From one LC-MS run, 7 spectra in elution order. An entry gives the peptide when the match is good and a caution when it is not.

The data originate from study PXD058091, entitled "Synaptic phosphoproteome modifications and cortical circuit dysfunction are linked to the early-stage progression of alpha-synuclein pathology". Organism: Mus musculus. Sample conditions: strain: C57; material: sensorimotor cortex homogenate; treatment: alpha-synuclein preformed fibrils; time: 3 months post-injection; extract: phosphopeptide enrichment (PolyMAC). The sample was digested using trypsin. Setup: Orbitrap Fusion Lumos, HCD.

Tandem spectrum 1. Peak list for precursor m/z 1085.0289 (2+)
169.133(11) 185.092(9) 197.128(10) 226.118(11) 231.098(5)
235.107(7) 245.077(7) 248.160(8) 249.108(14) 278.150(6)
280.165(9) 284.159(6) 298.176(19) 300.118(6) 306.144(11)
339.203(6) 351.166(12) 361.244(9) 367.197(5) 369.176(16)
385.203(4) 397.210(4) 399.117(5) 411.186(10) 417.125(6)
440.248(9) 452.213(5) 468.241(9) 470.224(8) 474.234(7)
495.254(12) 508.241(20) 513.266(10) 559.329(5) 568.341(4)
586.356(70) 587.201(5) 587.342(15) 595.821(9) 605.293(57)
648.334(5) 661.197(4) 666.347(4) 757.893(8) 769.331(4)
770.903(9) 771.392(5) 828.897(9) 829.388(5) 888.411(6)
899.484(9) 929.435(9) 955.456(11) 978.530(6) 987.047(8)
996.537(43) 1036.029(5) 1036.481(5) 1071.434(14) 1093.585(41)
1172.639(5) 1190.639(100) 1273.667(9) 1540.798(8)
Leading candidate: GASPVTPSTT[Phospho]PPPPTDPQLTK
Est. probability: 55%
Could also be: GASPVTPS[Phospho]TTPPPPTDPQLTK (prob. 20%); GASPVTPST[Phospho]TPPPPTDPQLTK (prob. 10%)
The site of the modification is ambiguous.
Ion assignments for the first candidate:
169.133(11)(internal PV-CO) 185.092(9)(internal SP) 197.128(10)(internal PV) 226.118(11)(internal PQ) 231.098(5)(?)
235.107(7)(?) 245.077(7)(?) 248.160(8)(y2) 249.108(14)(?) 278.150(6)(?)
280.165(9)(internal PVT-H2O) 284.159(6)(internal SPV) 298.176(19)(internal PVT) 300.118(6)(?) 306.144(11)(?)
339.203(6)(internal PQL) 351.166(12)(?) 361.244(9)(y3) 367.197(5)(?) 369.176(16)(?)
385.203(4)(?) 397.210(4)(?) 399.117(5)(?) 411.186(10)(internal PPTD) 417.125(6)(?)
440.248(9)(internal PQLT) 452.213(5)(?) 468.241(9)(?) 470.224(8)(?) 474.234(7)(?)
495.254(12)(b6-H2O) 508.241(20)(internal PPPTD) 513.266(10)(b6) 559.329(5)(?) 568.341(4)(y5-H2O)
586.356(70)(y5) 587.201(5)(?) 587.342(15)(?) 595.821(9)(y11++) 605.293(57)(internal PPPPTD)
648.334(5)(?) 661.197(4)(?) 666.347(4)(?) 757.893(8)(?) 769.331(4)(?)
770.903(9)(?) 771.392(5)(?) 828.897(9)(y15++) 829.388(5)(?) 888.411(6)(?)
899.484(9)(y8) 929.435(9)(?) 955.456(11)(?) 978.530(6)(y9-H2O) 987.047(8)(?)
996.537(43)(y9) 1036.029(5)(p-H3PO4++) 1036.481(5)(?) 1071.434(14)(?) 1093.585(41)(y10)
1172.639(5)(y11-H2O) 1190.639(100)(y11) 1273.667(9)(y12-H3PO4) 1540.798(8)(?)

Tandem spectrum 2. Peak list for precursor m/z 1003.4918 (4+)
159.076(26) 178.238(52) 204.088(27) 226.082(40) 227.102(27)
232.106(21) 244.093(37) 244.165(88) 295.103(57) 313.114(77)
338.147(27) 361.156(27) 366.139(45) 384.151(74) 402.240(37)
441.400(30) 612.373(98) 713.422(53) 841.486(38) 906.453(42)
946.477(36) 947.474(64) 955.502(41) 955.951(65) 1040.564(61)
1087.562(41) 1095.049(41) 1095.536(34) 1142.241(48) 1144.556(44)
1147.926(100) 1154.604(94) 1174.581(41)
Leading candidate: ENSAAPS[Phospho]PGRPQSASPAKEEQKSETLVNAQQTPLGTPK
Est. probability: 45%
Could also be: ENSAAPSPGRPQSAS[Phospho]PAKEEQKSETLVNAQQTPLGTPK (prob. 25%); ENSAAPSPGRPQS[Phospho]ASPAKEEQKSETLVNAQQTPLGTPK (prob. 5%); ENSAAPSPGRPQSASPAKEEQKS[Phospho]ETLVNAQQTPLGTPK (prob. 5%)
The site of the modification is ambiguous.
Ion assignments for the first candidate:
159.076(26)(internal SA) 178.238(52)(?) 204.088(27)(?) 226.082(40)(b2-H2O) 227.102(27)(?)
232.106(21)(?) 244.093(37)(b2) 244.165(88)(y2) 295.103(57)(?) 313.114(77)(b3-H2O)
338.147(27)(?) 361.156(27)(?) 366.139(45)(?) 384.151(74)(b4-H2O) 402.240(37)(y4)
441.400(30)(?) 612.373(98)(y6) 713.422(53)(y7) 841.486(38)(y8) 906.453(42)(?)
946.477(36)(?) 947.474(64)(?) 955.502(41)(?) 955.951(65)(?) 1040.564(61)(y10)
1087.562(41)(?) 1095.049(41)(?) 1095.536(34)(?) 1142.241(48)(?) 1144.556(44)(?)
1147.926(100)(y32+++) 1154.604(94)(y11) 1174.581(41)(b12-H3PO4)

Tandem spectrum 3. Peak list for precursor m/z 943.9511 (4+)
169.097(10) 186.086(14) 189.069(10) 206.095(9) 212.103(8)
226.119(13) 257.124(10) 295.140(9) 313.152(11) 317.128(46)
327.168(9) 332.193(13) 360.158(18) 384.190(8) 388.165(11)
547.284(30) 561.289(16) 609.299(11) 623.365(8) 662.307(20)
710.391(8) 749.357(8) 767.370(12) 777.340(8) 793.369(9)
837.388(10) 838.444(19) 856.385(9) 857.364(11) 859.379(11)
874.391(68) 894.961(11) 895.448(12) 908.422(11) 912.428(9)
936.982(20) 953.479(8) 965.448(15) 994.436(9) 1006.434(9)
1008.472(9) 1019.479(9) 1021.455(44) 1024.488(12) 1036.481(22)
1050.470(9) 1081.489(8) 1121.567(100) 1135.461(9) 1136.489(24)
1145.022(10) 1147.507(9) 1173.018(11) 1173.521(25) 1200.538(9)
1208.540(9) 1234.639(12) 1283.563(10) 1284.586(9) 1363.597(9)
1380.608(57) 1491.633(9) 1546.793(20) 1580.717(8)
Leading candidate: GS[Phospho]PGSIQGTPC[Carbamidomethyl]PGTQLGPQPAASPSQLPADQSPHTLR
Est. probability: 45%
Could also be: GSPGS[Phospho]IQGTPC[Carbamidomethyl]PGTQLGPQPAASPSQLPADQSPHTLR (prob. 25%); GSPGSIQGT[Phospho]PC[Carbamidomethyl]PGTQLGPQPAASPSQLPADQSPHTLR (prob. 15%)
The site of the modification is ambiguous.
Ion assignments for the first candidate:
169.097(10)(?) 186.086(14)(?) 189.069(10)(?) 206.095(9)(?) 212.103(8)(?)
226.119(13)(?) 257.124(10)(?) 295.140(9)(internal PSQ-H2O) 313.152(11)(internal PSQ) 317.128(46)(?)
327.168(9)(internal PAAS) 332.193(13)(?) 360.158(18)(?) 384.190(8)(internal QGTP) 388.165(11)(?)
547.284(30)(?) 561.289(16)(y10++) 609.299(11)(b7-H3PO4) 623.365(8)(y5) 662.307(20)(?)
710.391(8)(y6) 749.357(8)(?) 767.370(12)(b9-H3PO4) 777.340(8)(?) 793.369(9)(?)
837.388(10)(?) 838.444(19)(y7) 856.385(9)(?) 857.364(11)(?) 859.379(11)(?)
874.391(68)(?) 894.961(11)(?) 895.448(12)(?) 908.422(11)(?) 912.428(9)(?)
936.982(20)(y18++) 953.479(8)(y8) 965.448(15)(?) 994.436(9)(?) 1006.434(9)(?)
1008.472(9)(?) 1019.479(9)(?) 1021.455(44)(?) 1024.488(12)(?) 1036.481(22)(?)
1050.470(9)(?) 1081.489(8)(?) 1121.567(100)(y10) 1135.461(9)(?) 1136.489(24)(?)
1145.022(10)(?) 1147.507(9)(?) 1173.018(11)(?) 1173.521(25)(?) 1200.538(9)(?)
1208.540(9)(?) 1234.639(12)(y11) 1283.563(10)(?) 1284.586(9)(?) 1363.597(9)(?)
1380.608(57)(?) 1491.633(9)(?) 1546.793(20)(y14) 1580.717(8)(?)

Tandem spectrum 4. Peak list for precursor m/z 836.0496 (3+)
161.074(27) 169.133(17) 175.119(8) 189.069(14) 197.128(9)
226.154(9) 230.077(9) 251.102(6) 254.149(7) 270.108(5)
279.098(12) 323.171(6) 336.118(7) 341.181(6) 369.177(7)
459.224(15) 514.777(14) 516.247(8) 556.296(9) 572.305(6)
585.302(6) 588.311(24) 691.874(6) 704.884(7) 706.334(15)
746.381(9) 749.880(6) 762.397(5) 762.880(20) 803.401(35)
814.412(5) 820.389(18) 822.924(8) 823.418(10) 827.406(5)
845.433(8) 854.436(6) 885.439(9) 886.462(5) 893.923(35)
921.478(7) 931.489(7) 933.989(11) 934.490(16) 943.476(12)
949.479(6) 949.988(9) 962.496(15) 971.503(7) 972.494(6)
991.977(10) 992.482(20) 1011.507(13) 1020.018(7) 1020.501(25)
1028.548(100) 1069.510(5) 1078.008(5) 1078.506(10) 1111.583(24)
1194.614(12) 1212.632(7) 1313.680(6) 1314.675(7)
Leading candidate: GMYDGPVFDLTTT[Phospho]PKGGTPAGSTR
Est. probability: 98%
Ion assignments:
161.074(27)(a2) 169.133(17)(internal PV-CO) 175.119(8)(y1) 189.069(14)(b2) 197.128(9)(internal PV)
226.154(9)(internal PK) 230.077(9)(?) 251.102(6)(internal YD-CO) 254.149(7)(internal GPV) 270.108(5)(internal DGP)
279.098(12)(internal YD) 323.171(6)(?) 336.118(7)(internal YDG) 341.181(6)(?) 369.177(7)(internal DGPV)
459.224(15)(internal PVFD) 514.777(14)(y11++) 516.247(8)(?) 556.296(9)(y12-H3PO4++) 572.305(6)(internal PVFDL)
585.302(6)(?) 588.311(24)(y6) 691.874(6)(?) 704.884(7)(?) 706.334(15)(y14++)
746.381(9)(y8) 749.880(6)(?) 762.397(5)(?) 762.880(20)(y15++) 803.401(35)(y9)
814.412(5)(?) 820.389(18)(y16++) 822.924(8)(?) 823.418(10)(?) 827.406(5)(?)
845.433(8)(?) 854.436(6)(?) 885.439(9)(?) 886.462(5)(?) 893.923(35)(y17++)
921.478(7)(?) 931.489(7)(y10) 933.989(11)(?) 934.490(16)(?) 943.476(12)(?)
949.479(6)(?) 949.988(9)(?) 962.496(15)(?) 971.503(7)(y20-H3PO4++) 972.494(6)(?)
991.977(10)(y19++) 992.482(20)(y19++ isotope) 1011.507(13)(?) 1020.018(7)(?) 1020.501(25)(y20++)
1028.548(100)(y11) 1069.510(5)(?) 1078.008(5)(y21++) 1078.506(10)(y21++ isotope) 1111.583(24)(y12-H3PO4)
1194.614(12)(?) 1212.632(7)(y13-H3PO4) 1313.680(6)(y14-H3PO4) 1314.675(7)(y14-H3PO4 isotope)

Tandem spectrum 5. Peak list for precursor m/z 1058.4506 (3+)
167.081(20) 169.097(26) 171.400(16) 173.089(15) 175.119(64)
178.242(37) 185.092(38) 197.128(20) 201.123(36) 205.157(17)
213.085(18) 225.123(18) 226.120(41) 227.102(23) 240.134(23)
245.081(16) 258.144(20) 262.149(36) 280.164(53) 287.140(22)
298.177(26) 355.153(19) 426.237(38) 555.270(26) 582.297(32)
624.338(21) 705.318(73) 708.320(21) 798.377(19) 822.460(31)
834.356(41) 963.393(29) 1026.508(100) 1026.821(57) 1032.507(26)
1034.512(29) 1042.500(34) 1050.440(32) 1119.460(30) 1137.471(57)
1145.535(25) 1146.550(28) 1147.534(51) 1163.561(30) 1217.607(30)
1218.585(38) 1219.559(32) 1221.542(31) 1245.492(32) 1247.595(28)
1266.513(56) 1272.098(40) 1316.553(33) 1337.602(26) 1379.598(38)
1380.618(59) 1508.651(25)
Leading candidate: [Acetyl]-MLPS[Phospho]LQESLDGDEKELESSEEGGSAEER
Est. probability: 45%
Could also be: [Acetyl]-MLPSLQES[Phospho]LDGDEKELESSEEGGSAEER (prob. 40%)
The site of the modification is ambiguous.
Ion assignments for the first candidate:
167.081(20)(?) 169.097(26)(?) 171.400(16)(?) 173.089(15)(?) 175.119(64)(y1)
178.242(37)(?) 185.092(38)(?) 197.128(20)(?) 201.123(36)(?) 205.157(17)(?)
213.085(18)(?) 225.123(18)(?) 226.120(41)(?) 227.102(23)(?) 240.134(23)(?)
245.081(16)(?) 258.144(20)(?) 262.149(36)(?) 280.164(53)(?) 287.140(22)(b2)
298.177(26)(?) 355.153(19)(?) 426.237(38)(?) 555.270(26)(?) 582.297(32)(?)
624.338(21)(?) 705.318(73)(y7) 708.320(21)(?) 798.377(19)(?) 822.460(31)(?)
834.356(41)(y8) 963.393(29)(y9) 1026.508(100)(?) 1026.821(57)(?) 1032.507(26)(?)
1034.512(29)(?) 1042.500(34)(?) 1050.440(32)(y10) 1119.460(30)(y11-H2O) 1137.471(57)(y11)
1145.535(25)(?) 1146.550(28)(?) 1147.534(51)(?) 1163.561(30)(?) 1217.607(30)(?)
1218.585(38)(?) 1219.559(32)(?) 1221.542(31)(?) 1245.492(32)(?) 1247.595(28)(?)
1266.513(56)(y12) 1272.098(40)(?) 1316.553(33)(?) 1337.602(26)(?) 1379.598(38)(y13)
1380.618(59)(?) 1508.651(25)(y14)

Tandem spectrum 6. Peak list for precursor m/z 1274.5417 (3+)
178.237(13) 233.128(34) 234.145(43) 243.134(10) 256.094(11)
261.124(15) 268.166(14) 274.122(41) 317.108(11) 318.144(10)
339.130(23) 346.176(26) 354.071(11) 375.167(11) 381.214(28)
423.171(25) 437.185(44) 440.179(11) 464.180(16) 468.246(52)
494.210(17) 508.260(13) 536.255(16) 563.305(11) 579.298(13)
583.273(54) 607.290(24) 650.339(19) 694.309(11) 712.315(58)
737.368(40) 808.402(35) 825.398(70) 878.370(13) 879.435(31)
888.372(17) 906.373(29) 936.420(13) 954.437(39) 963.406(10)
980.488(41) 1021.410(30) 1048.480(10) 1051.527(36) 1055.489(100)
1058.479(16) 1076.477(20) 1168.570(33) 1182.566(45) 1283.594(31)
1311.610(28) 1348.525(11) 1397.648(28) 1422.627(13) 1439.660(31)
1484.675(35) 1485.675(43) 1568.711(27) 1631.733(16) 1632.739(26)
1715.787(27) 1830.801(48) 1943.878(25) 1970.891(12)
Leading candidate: GLPYGGSC[Carbamidomethyl]GGGIDGGGSSVTTS[Phospho]GEFSNDITELEDSFSK
Est. probability: 25%
Could also be: GLPYGGSC[Carbamidomethyl]GGGIDGGGSSVTT[Phospho]SGEFSNDITELEDSFSK (prob. 15%); GLPYGGSC[Carbamidomethyl]GGGIDGGGSS[Phospho]VTTSGEFSNDITELEDSFSK (prob. 15%); GLPYGGSC[Carbamidomethyl]GGGIDGGGS[Phospho]SVTTSGEFSNDITELEDSFSK (prob. 15%)
The site of the modification is ambiguous.
Ion assignments for the first candidate:
178.237(13)(?) 233.128(34)(internal PY-CO) 234.145(43)(y2) 243.134(10)(internal EL) 256.094(11)(?)
261.124(15)(internal PY) 268.166(14)(b3) 274.122(41)(?) 317.108(11)(internal SND) 318.144(10)(internal PYG)
339.130(23)(?) 346.176(26)(?) 354.071(11)(internal S[Phospho]GE) 375.167(11)(internal PYGG) 381.214(28)(y3)
423.171(25)(?) 437.185(44)(?) 440.179(11)(?) 464.180(16)(internal FSND) 468.246(52)(y4)
494.210(17)(?) 508.260(13)(?) 536.255(16)(?) 563.305(11)(?) 579.298(13)(?)
583.273(54)(y5) 607.290(24)(?) 650.339(19)(?) 694.309(11)(y6-H2O) 712.315(58)(y6)
737.368(40)(?) 808.402(35)(?) 825.398(70)(y7) 878.370(13)(?) 879.435(31)(?)
888.372(17)(b10-H2O) 906.373(29)(b10) 936.420(13)(y8-H2O) 954.437(39)(y8) 963.406(10)(b11)
980.488(41)(?) 1021.410(30)(?) 1048.480(10)(?) 1051.527(36)(?) 1055.489(100)(y9)
1058.479(16)(b12-H2O) 1076.477(20)(b12) 1168.570(33)(y10) 1182.566(45)(?) 1283.594(31)(y11)
1311.610(28)(?) 1348.525(11)(?) 1397.648(28)(y12) 1422.627(13)(?) 1439.660(31)(?)
1484.675(35)(y13) 1485.675(43)(y13 isotope) 1568.711(27)(?) 1631.733(16)(y14) 1632.739(26)(y14 isotope)
1715.787(27)(?) 1830.801(48)(?) 1943.878(25)(?) 1970.891(12)(?)

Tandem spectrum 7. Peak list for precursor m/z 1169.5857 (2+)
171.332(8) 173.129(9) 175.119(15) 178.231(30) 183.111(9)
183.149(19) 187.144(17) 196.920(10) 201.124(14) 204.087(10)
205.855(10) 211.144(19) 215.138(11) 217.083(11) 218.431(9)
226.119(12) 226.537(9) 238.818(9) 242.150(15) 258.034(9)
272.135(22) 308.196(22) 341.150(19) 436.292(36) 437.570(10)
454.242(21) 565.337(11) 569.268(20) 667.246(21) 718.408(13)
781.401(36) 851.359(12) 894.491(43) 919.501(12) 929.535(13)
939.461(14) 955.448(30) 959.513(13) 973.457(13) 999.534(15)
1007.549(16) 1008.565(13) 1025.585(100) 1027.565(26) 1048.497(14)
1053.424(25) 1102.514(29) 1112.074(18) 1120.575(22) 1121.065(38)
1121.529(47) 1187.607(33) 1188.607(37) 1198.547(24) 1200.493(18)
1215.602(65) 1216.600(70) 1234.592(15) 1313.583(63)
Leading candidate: RDS[Phospho]LDLASDFLPPIKETDLL
Est. probability: 90%
Ion assignments:
171.332(8)(?) 173.129(9)(?) 175.119(15)(?) 178.231(30)(?) 183.111(9)(?)
183.149(19)(?) 187.144(17)(?) 196.920(10)(?) 201.124(14)(?) 204.087(10)(?)
205.855(10)(?) 211.144(19)(?) 215.138(11)(?) 217.083(11)(?) 218.431(9)(?)
226.119(12)(?) 226.537(9)(?) 238.818(9)(?) 242.150(15)(?) 258.034(9)(?)
272.135(22)(b2) 308.196(22)(internal LPP) 341.150(19)(?) 436.292(36)(internal PPIK) 437.570(10)(?)
454.242(21)(b4-H3PO4) 565.337(11)(internal PPIKE) 569.268(20)(b5-H3PO4) 667.246(21)(b5) 718.408(13)(y6)
781.401(36)(?) 851.359(12)(b7) 894.491(43)(?) 919.501(12)(?) 929.535(13)(?)
939.461(14)(b16++) 955.448(30)(b9-H3PO4) 959.513(13)(?) 973.457(13)(?) 999.534(15)(?)
1007.549(16)(?) 1008.565(13)(y9-NH3) 1025.585(100)(y9) 1027.565(26)(?) 1048.497(14)(?)
1053.424(25)(b9) 1102.514(29)(b10-H3PO4) 1112.074(18)(?) 1120.575(22)(p-H3PO4++) 1121.065(38)(?)
1121.529(47)(?) 1187.607(33)(?) 1188.607(37)(?) 1198.547(24)(?) 1200.493(18)(b10)
1215.602(65)(b11-H3PO4) 1216.600(70)(b11-H3PO4 isotope) 1234.592(15)(?) 1313.583(63)(b11)